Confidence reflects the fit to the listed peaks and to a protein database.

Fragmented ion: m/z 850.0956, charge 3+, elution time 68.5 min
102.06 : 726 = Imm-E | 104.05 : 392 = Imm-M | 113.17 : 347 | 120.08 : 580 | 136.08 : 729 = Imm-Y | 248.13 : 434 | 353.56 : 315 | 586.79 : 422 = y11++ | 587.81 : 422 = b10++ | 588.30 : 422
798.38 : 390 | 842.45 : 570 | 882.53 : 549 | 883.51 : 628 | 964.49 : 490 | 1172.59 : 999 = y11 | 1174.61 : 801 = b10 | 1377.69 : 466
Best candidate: DRPIISSLYEMAPDEADTLNAVK - low, 60%; alternatively something else - low, 40%

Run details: The sample under study is from Saccharomyces cerevisiae. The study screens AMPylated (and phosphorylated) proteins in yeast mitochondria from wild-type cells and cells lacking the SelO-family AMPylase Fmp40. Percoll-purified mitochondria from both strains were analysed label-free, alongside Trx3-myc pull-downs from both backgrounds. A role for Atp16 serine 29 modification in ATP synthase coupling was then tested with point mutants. The sample: material: mitochondria; genotype: wild type; method: Orbitrap Exploris 480, DDA positive mode. For digestion, trypsin was used. Fragmentation method: HCD.